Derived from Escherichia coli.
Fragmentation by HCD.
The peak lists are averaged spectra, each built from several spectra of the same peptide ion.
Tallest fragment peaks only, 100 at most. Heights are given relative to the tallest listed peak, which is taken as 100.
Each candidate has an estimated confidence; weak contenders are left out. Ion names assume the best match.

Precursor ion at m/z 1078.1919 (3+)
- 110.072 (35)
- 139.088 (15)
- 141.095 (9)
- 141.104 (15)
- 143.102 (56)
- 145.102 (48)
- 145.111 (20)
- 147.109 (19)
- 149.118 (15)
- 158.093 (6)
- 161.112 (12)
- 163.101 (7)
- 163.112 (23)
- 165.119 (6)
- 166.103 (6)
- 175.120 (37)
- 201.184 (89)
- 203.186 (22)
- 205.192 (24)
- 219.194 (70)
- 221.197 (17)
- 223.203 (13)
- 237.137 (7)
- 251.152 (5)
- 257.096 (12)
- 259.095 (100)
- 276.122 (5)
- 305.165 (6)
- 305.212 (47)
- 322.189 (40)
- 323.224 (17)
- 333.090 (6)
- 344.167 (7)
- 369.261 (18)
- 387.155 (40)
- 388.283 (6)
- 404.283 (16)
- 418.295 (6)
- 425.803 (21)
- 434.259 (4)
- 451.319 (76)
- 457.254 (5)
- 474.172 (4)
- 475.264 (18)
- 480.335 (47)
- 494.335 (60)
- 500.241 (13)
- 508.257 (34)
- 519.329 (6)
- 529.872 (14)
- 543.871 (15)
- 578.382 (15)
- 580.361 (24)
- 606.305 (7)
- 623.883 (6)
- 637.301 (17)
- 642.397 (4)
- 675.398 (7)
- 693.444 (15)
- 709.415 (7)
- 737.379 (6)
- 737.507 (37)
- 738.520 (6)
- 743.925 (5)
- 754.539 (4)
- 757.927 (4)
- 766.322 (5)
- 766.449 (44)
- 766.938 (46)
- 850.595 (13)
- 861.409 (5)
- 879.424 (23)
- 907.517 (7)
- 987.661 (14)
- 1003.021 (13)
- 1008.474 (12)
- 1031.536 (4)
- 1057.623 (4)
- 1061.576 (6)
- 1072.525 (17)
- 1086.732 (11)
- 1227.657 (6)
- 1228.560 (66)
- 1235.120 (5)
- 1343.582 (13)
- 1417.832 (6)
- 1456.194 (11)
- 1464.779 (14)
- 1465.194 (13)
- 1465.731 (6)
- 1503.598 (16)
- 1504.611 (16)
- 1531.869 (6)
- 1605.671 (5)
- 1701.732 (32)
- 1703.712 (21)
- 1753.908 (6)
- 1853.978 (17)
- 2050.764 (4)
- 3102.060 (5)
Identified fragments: 110.07 = imm. H, 158.09 = y1-NH3, 175.12 = y1, 305.17 = y2-NH3, 305.21 = whole tag, 322.19 = y2, 333.09 = C(+57.02)DG internal, 369.26 = b1++, 425.80 = b2++, 474.17 = PTC(+57.02)D internal, 494.34 = b3++, 508.26 = y4, 543.87 = b4++, 623.88 = b5++, 637.30 = y5, 709.42 = b7++, 737.51 = b1, 738.52 = b1 isotope, 757.93 = b8-NH3++, 766.45 = b8++, 766.94 = b8++ isotope, 850.60 = b2, 861.41 = y7-H2O, 879.42 = y7, 987.66 = b3, 1003.02 = b12++, 1008.47 = y8, 1031.54 = b13++, 1072.53 = prec-NH3+++, 1086.73 = b4, 1228.56 = y10, 1343.58 = y11, 1417.83 = b7, 1456.19 = b20++, 1503.60 = y12, 1504.61 = y12 isotope, 1531.87 = b8, 1701.73 = y14
Proposed peptides:
- (+304.21)-K(+304.21)LHVC(+57.02)GNNPTC(+57.02)DGYEIEEGEFR	99%
Formula: C124[13C]14H214N38[15N]2O45S2 | Monoisotopic mass: 3231.5539 Da | Explained intensity: 41% | Bond coverage: 17 of 21 | From protein: DNA topoisomerase 1 (topA, P06612) | Residues: 679-700 | Protein's organism: Escherichia coli | Stretches of unproven order: G6-N7, P9-T10, I16-E17, G19-E20